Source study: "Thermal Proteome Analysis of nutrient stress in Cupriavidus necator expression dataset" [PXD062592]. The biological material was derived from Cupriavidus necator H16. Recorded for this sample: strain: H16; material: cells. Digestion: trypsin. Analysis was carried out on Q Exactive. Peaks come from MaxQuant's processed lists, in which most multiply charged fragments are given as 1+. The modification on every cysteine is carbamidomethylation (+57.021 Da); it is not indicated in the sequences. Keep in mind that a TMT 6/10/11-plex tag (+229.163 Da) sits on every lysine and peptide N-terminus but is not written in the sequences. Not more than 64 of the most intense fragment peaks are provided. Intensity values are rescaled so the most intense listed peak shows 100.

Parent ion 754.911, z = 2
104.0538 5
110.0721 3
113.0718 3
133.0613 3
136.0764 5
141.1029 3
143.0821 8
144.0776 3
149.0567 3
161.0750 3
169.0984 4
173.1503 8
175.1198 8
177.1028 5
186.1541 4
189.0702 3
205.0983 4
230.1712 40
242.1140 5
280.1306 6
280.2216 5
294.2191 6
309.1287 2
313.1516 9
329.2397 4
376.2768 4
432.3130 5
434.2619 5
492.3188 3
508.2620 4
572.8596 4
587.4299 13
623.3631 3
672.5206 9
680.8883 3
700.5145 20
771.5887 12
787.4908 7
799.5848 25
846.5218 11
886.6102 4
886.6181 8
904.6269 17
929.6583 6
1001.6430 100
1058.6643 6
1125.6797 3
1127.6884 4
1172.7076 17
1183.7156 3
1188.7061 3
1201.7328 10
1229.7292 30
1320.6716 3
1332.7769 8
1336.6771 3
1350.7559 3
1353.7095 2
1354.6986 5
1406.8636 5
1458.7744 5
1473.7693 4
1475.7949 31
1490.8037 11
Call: KIVSDGNGM[Oxidation]N (prob. 0.99)
Modifications: oxidation on M9
Intensity explained: 52%
Backbone bonds with an ion: 9 of 9
Taxon: Gallus gallus
Specificity: one end was not made by the enzyme
Stretches of unproven order: none
Peak identities:
104.0538: immonium M
133.0613: y1
230.1712: tag ion
492.3188: b5-H2O^2+
587.4299: b1
672.5206: a2
700.5145: b2
771.5887: a3
799.5848: b3
886.6102: b4
1001.6430: b5
1058.6643: b6
1172.7076: b7
1201.7328: a8
1229.7292: b8